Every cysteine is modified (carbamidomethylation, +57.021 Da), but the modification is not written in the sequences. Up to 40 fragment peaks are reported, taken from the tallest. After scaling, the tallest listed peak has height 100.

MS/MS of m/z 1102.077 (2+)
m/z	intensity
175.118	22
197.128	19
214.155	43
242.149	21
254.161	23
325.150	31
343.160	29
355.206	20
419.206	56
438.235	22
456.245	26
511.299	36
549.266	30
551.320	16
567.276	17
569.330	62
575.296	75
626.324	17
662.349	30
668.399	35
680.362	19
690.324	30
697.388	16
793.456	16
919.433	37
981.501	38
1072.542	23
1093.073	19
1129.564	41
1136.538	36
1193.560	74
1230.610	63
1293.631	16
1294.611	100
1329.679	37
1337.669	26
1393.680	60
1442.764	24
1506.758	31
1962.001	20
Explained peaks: 175.118 is y1 +R | 419.206 is y3 +PM[+15.9949] | 575.296 is y5 +GV | 690.324 is y6 +N[+0.9840] | 1136.538 is y10 | 1193.560 is y11 +G | 1294.611 is y12 +T | 1393.680 is y13 +V | 1506.758 is y14 +L | 1962.001 is y19 | 981.501 is y19^2+ | 242.149 is b2 +QL | 697.388 is b7 | 355.206 is y3-64 | 511.299 is y5-64 | 626.324 is y6-64 | 1072.542 is y10-64 | 1129.564 is y11-64 | 1230.610 is y12-64 | 1329.679 is y13-64 | 1442.764 is y14-64 | 567.276 is b6-17 | 680.362 is b7-17 | 214.155 is a2 | 1093.073 is precursor-18^2+ | 197.128 is internal VP | 343.160 is internal PSGT | 456.245 is internal PSGTL | 569.330 is internal PSGTLL
Top candidate: QLPSGTLLVTGPYSVN[+0.9840]GVPM[+15.9949]R
How sure: 90%
Runners-up: QLPSGTLLVTGPYSVN[+0.9840]GVP[+15.9949]MR 5%
Localization is not certain.
Formula: C97H159N25O31S; Protein: 60S ribosomal protein L6 (Esi_0055_0025, D7G468); Position in protein: 61-81; Organism: Ectocarpus siliculosus; Precursor neutral mass: 2202.139 Da

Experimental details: Species: Ectocarpus siliculosus. Proteolytic enzyme: trypsin. Acquired on Q Exactive HF-X with HCD.